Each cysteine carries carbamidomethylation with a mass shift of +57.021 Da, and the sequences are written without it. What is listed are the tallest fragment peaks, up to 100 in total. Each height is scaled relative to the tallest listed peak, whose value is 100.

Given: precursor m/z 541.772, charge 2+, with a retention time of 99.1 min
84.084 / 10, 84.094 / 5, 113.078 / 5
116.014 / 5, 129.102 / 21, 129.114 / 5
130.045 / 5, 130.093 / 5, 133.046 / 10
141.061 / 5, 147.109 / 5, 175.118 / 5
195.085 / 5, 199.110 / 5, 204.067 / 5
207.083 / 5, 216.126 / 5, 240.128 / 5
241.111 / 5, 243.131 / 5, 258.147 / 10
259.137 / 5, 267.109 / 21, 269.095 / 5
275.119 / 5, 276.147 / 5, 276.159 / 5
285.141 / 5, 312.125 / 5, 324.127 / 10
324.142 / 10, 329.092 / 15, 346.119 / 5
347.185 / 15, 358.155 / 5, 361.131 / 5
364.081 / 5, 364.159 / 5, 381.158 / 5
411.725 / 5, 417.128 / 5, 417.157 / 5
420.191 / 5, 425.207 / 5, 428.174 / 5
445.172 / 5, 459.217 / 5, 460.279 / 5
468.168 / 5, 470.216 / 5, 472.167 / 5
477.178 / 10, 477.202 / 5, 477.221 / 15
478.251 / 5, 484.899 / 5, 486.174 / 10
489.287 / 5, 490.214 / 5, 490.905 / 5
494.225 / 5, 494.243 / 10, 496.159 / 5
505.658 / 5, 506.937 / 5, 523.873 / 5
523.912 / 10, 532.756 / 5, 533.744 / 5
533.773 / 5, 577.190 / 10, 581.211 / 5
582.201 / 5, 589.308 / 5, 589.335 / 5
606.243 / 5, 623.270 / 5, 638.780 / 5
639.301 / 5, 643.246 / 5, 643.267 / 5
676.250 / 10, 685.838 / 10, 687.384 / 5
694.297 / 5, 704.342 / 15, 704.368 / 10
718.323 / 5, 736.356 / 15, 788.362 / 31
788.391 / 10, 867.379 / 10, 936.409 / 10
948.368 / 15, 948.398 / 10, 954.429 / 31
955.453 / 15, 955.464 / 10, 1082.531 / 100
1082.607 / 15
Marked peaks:
- 1082.53: prec
- 954.43: y8
- 129.10: y1-H2O
- 347.19: y3
- 704.34: y6
- 736.36: b6
- 258.15: y2-H2O
- 867.38: y7
- 936.41: b8
- 147.11: y1
- 199.11: b2-NH3
- 216.13: b2
- 259.14: y2-NH3
- 276.16: y2
- 312.13: b5^2+
- 358.16: int(DEI)
- 425.21: y7-H2O^2+
- 460.28: y4
- 477.20: b4-NH3
- 494.23: b4
- 532.76: prec-H2O^2+
- 589.31: y5
- 606.24: b5-NH3
- 623.27: b5
- 718.32: b6-H2O
Suggested sequence: KSYDEIAEK [near certain]
Molecular formula: C47H75N11O18; Calculated mass: 1081.5292 Da; Cleavages seen: 8 of 8; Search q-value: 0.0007; From protein: DNA-directed RNA polymerase subunit alpha (rpoA, P56001); Organism: Helicobacter pylori; Order not shown by the fragments: none

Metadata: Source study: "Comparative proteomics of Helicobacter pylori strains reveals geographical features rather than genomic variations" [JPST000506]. Sample conditions: organism: Helicobacter pylori. The proteins underwent trypsin digestion.